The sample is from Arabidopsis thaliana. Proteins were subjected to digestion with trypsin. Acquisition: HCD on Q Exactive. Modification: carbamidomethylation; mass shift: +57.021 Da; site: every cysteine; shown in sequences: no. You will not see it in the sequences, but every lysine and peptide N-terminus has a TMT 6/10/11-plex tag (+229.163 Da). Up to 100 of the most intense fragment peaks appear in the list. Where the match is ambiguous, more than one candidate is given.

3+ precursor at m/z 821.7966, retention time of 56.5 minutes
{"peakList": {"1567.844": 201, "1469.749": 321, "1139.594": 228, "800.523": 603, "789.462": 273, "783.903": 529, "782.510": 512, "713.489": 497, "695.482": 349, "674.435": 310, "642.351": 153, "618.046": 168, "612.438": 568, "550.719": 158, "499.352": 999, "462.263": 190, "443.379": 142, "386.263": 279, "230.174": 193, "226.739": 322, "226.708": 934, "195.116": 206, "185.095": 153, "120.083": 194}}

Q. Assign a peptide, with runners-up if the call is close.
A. GVLLTSPPPSFSFDDLVSSLR
How sure: secure

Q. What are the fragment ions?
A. 120.083 [imm(F)], 185.095 [int. SP], 195.116 [int. PP], 230.174 [whole tag], 386.263 [b2+], 462.263 [y4+], 499.352 [b3+], 612.438 [b4+], 674.435 [y6+], 695.482 [b5-H2O+], 713.489 [b5+], 782.510 [b6-H2O+], 783.903 [y14++], 789.462 [y7+], 800.523 [b6+], 1469.749 [y13+]

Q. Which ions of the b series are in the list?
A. b2, b3, b4, b5 and b6.

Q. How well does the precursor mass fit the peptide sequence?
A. Computed m/z 821.7826, giving +17.0 ppm error.

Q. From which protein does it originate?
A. AT5g01210/F7J8_190 (At5g01210, Q9LFB5), residues 43 to 63 (other genes whose proteins hold it: 1).

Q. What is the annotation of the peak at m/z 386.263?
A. m/z 386.263 represents b2+, namely the first 2 residues (GV), charge 1+.